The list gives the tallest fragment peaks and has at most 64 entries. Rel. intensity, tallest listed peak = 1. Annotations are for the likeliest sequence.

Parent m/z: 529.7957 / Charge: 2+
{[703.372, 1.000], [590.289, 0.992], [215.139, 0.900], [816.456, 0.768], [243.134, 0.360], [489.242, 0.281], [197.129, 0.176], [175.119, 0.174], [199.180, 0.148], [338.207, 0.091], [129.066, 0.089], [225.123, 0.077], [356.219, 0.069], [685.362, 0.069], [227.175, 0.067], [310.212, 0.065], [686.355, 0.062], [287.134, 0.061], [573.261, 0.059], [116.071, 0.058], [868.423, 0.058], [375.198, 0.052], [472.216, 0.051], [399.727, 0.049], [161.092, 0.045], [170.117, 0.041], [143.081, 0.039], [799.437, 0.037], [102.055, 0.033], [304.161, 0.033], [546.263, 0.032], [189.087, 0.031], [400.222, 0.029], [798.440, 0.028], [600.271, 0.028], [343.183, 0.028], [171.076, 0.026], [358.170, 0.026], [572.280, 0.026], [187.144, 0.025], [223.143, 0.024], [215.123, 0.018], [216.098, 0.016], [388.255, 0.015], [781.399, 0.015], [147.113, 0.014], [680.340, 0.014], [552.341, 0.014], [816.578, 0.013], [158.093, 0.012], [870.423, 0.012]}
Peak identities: {"y1": 175.119, "y2": 304.161, "y3": 375.198, "y4": 489.242, "y5": 590.289, "y6": 703.372, "y7": 816.456, "b2": 243.134, "b3": 356.219, "y1-NH3": 158.093, "y2-NH3": 287.134, "y3-NH3": 358.170, "y4-NH3": 472.216, "y5-H2O": 572.280, "y5-NH3": 573.261, "y6-H2O": 685.362, "y6-H2O++": 343.183, "y7-H2O": 798.440, "y7-NH3": 799.437, "y7-H2O++": 399.727, "y7-NH3++": 400.222, "b2-H2O": 225.123, "b3-H2O": 338.207, "b5-H2O": 552.341, "a1": 102.055, "a2": 215.139, "internal II-CO": 199.180, "internal TN": 216.098, "internal II": 227.175}
Leading candidate: EIILTNAER 0.99
Mods: none
Chemical formula: C45H79N13O16
Error: +0.1 ppm
Intensity explained: 86%
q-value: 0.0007
From protein: Ribonuclease Y (rny, Q18BJ3)
Precursor neutral mass: 1057.577 Da
Order taken from the database: E1-I2

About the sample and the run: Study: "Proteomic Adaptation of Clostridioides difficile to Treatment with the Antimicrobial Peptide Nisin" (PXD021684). The sample material stems from Clostridioides difficile 630. Recorded for this sample: strain: 630Δerm; genotype: wild type; material: cells; medium: brain heart infusion; treatment: none (control, before nisin); time: 0 min; extract: membrane fraction; method: Q Exactive, top10 DDA. Cleaved with trypsin. Fragmentation: HCD.